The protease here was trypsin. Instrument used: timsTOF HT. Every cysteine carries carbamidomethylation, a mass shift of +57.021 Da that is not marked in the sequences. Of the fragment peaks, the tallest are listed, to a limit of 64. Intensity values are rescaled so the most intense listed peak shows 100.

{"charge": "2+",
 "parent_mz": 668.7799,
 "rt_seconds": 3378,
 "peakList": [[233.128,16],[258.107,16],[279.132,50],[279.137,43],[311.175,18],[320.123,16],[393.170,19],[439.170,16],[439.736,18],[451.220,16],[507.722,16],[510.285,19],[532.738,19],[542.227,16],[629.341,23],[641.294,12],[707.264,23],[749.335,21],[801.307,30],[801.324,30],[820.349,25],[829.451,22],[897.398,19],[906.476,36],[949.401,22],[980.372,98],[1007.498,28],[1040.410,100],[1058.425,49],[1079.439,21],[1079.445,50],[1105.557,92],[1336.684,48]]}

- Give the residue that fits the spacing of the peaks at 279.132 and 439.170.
  The spacing comes out at 160.038. That corresponds to cysteine (C) with carbamidomethylation, residue mass 160.031.

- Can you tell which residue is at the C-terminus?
  Tyrosine, i.e. Y.

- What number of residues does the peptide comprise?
  Length: 10 residues.

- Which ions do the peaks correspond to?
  {"279.132": "y2 +PY", "439.170": "y3 +C", "707.264": "y5 +HM", "820.349": "y6 +I", "980.372": "y7 +C", "1079.445": "y8 +V", "258.107": "b2 +EQ", "1058.425": "b8", "749.335": "b6-H2O", "1040.410": "b8-H2O"}

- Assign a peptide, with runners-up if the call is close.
  EQVCIHMCPY
ID confidence: 99%